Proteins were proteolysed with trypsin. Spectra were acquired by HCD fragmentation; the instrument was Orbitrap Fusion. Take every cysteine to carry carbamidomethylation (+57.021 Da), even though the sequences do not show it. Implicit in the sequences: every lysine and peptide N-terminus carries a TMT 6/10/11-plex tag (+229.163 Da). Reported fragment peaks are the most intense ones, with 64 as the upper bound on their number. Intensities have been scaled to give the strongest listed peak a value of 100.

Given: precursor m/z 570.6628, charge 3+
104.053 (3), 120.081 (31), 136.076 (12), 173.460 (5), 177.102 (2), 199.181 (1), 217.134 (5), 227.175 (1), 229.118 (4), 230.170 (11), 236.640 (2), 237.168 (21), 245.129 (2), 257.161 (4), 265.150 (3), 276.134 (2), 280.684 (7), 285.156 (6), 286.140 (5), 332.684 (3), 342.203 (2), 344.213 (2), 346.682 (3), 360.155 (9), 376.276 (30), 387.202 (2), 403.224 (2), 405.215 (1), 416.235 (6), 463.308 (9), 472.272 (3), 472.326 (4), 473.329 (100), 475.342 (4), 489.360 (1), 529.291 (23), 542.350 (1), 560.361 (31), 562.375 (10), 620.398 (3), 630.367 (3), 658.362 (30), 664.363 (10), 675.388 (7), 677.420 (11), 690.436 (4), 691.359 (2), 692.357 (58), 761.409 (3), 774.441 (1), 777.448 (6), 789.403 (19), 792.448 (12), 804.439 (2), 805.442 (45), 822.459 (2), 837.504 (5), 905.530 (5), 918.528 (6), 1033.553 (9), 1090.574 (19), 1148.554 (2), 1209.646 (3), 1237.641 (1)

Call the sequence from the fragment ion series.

Charge 3+ and m/z 570.6628 put the neutral mass of the precursor at 1708.967 Da.

y ladder as read from the C-terminus, with water plus a proton (19.018) as the base:
y1 376.276: +357.258 = K(+229.16)
y2 473.329: +97.053 = P
y3 620.398: +147.069 = F
y4 677.420: +57.022 = G
y5 792.448: +115.028 = D
y6 905.530: +113.082 = L/I
Going from the last y ion to the whole peptide (MH+): 804.44 = a gap, left open

Starting from a proton (1.007), the b series reads from the N-terminus:
b1 344.213: +343.206 = N with the terminal +229.16
b2 472.272: +128.059 = Q
b3 529.291: +57.019 = G
b4 692.357: +163.066 = Y
b5 805.442: +113.085 = L/I
b6 918.528: +113.086 = L/I
b7 1033.553: +115.025 = D
b8 1090.574: +57.021 = G
b9 1237.641: +147.067 = F
Beyond the last b ion, up to the whole peptide (MH+, less water): 454.32 = possibly K(+229.16) + P (order not shown)

Answer: the peptide is NQGYILDGFPK, with calculated mass 1708.955 Da. Telling L from I takes more than these masses.

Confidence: high, 90%
Fragment annotation: 120.081 [F immonium], 136.076 [Y immonium], 199.181 [IL-CO internal], 217.134 [FP-CO internal], 227.175 [IL internal], 229.118 [LD internal], 230.170 [intact tag], 237.168 [y2²⁺], 245.129 [FP internal], 286.140 [LDG internal], 342.203 [ILD internal], 344.213 [b1], 376.276 [y1], 472.272 [b2], 473.329 [y2], 529.291 [b3], 620.398 [y3], 664.363 [a4], 677.420 [y4], 692.357 [b4], 774.441 [y5-H2O], 777.448 [a5], 792.448 [y5], 805.442 [b5], 905.530 [y6], 918.528 [b6], 1033.553 [b7], 1090.574 [b8], 1209.646 [a9], 1237.641 [b9]
Likely interfering peptide: ADIEMPFDPSK, 3+, precursor 569.97. Ions: 416.235 [b2], 463.308 [y2], 560.361 [y3], 658.362 [b4], 675.388 [y4], 789.403 [b5], 822.459 [y5], 1148.554 [b8]